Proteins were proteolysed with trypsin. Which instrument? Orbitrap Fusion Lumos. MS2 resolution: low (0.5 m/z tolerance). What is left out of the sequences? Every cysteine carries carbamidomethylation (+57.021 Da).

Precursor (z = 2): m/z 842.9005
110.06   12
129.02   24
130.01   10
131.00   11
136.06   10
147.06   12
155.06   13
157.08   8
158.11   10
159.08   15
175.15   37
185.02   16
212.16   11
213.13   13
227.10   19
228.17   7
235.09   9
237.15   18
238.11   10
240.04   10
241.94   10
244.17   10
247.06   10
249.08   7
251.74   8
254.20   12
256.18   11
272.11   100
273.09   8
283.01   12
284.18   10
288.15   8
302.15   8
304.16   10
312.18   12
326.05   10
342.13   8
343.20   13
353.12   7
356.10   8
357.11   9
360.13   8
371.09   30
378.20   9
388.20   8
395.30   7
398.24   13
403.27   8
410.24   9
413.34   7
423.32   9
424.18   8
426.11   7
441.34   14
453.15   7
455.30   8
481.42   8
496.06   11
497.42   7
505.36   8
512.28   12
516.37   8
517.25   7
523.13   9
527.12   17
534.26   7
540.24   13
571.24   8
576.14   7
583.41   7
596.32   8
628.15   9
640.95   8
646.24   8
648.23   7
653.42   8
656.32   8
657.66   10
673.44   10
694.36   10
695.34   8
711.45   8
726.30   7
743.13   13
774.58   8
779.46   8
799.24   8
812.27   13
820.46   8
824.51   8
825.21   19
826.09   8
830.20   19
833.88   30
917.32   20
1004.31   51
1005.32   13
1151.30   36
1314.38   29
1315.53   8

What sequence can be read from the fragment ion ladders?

Precursor record: m/z 842.9005 | charge 2+ | neutral mass 1683.786 Da.

y series (read from the C-terminus; start 19.018, water plus a proton):
y1 175.15: +156.13 = R
y2 312.18: +137.03 = H
y3 413.34: +101.16 = T
y4 527.12: +113.78 = N
y5 656.32: +129.20 = E
y6 743.13: +86.81 = S
y7 830.20: +87.07 = S
y8 917.32: +87.12 = S
y9 1004.31: +86.99 = S
y10 1151.30: +146.99 = F
y11 1314.38: +163.08 = Y
From the final y ion to the whole peptide (MH+): 370.41 = a gap, left open

b series, read from the N-terminus, beginning at a proton (1.007):
b2 159.08: +158.07 = possibly A + S, or G + T (order not shown)
b3 272.11: +113.03 = L/I
b4 371.09: +98.98 = V
b5 534.26: +163.17 = Y

These steps get as far as [158.07 Da]LVYFSSSSENTHR, leaving the gaps open. Read L as L or I.

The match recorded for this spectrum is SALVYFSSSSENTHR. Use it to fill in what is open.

158.07: SA, 158.069 by calculation
The whole peptide comes to 1683.785 Da, against 1683.786 measured.

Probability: 99%
Peak labels:
b3 272.11
y9 1004.31
y1 175.15
y10 1151.30
b4 371.09
parent-H2O^2 833.88
y11 1314.38
y8 917.32
y7 830.20
y4 527.12
b2 159.08
a4 343.20
y7-H2O 812.27
y9 13C 1005.32
y6 743.13
Imm-H 110.06
y2 312.18
a2 131.00
y11^2 657.66
Imm-Y 136.06
a3 244.17
y1-H2O 157.08
y5 656.32
y11 13C 1315.53
y14^2 799.24
a6 653.42
y6-NH3 726.30
b5 534.26
y3 413.34
b4-H2O 353.12
y10^2 576.14